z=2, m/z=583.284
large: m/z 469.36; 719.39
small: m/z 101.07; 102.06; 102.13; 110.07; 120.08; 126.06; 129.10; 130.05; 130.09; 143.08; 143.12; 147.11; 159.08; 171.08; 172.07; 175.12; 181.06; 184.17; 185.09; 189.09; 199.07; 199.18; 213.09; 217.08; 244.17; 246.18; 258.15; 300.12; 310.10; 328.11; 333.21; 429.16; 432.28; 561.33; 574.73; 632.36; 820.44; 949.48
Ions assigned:
y1	147.11
y2	246.18
y3	333.21
y4	432.28
y5	561.33
y6	632.36
y7	719.39
y8	820.44
y9	949.48
b2	217.08
y1-H2O	129.10
y1-NH3	130.09
b2-H2O	199.07
b3-H2O	328.11
b4-H2O	429.16
a1	102.06
a2	189.09
SA internal	159.08
ID: ESETSAEVSVK
Reliability: high, 99%
Mods: none | Elemental formula: C47H80N12O22 | Theoretical neutral mass: 1164.5510 Da | Cleavages seen: 9 of 10 | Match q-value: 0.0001 | Source protein: Titin isoform X1 (ttn.2, A0AC58GHF7) | Precursor neutral mass: 1164.553 Da

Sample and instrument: Species of origin: Danio rerio. Sample conditions: material: larval heads. The peptides come from proteins digested with trypsin. The instrument in this experiment was Q Exactive. Note that fragments of known charge are reported as if singly charged.